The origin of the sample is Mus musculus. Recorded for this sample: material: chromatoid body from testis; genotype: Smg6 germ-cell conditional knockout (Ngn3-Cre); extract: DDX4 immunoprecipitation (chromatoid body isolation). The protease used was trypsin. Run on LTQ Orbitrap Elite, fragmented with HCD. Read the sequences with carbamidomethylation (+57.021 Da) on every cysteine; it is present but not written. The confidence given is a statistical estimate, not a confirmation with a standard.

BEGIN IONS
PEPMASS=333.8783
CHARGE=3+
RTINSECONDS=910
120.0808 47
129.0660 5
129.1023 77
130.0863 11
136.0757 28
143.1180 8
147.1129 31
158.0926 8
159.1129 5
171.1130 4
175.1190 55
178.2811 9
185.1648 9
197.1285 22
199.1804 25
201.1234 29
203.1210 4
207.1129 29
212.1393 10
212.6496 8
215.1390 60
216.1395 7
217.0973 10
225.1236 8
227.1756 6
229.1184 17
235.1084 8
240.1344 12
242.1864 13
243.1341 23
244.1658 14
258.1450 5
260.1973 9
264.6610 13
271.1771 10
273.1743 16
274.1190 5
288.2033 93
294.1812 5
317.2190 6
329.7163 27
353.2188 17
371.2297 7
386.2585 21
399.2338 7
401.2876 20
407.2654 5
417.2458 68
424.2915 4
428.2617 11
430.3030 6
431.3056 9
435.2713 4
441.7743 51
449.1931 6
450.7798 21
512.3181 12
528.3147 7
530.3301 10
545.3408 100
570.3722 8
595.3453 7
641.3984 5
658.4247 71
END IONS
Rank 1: VELLKEIR, probability 99%
Elemental formula: C45H82N12O13 | Bonds covered: 7 of 7 | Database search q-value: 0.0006 | Species: Mus musculus
Ions assigned: 158.0926 -> y1-NH3; 175.1190 -> y1; 199.1804 -> LL-CO internal; 201.1234 -> a2; 215.1390 -> EL-CO internal; 225.1236 -> EL-H2O internal; 227.1756 -> LL internal; 229.1184 -> b2; 240.1344 -> KE-H2O internal; 242.1864 -> LK internal; 243.1341 -> EL internal; 258.1450 -> KE internal; 264.6610 -> y4-NH3 2+; 271.1771 -> y2-NH3; 273.1743 -> y4 2+; 288.2033 -> y2; 329.7163 -> y5 2+; 353.2188 -> LKE-H2O internal; 371.2297 -> LKE internal; 386.2585 -> y6 2+; 399.2338 -> y3-H2O; 417.2458 -> y3; 441.7743 -> y7-H2O 2+; 450.7798 -> y7 2+; 528.3147 -> y4-NH3; 545.3408 -> y4; 641.3984 -> y5-NH3; 658.4247 -> y5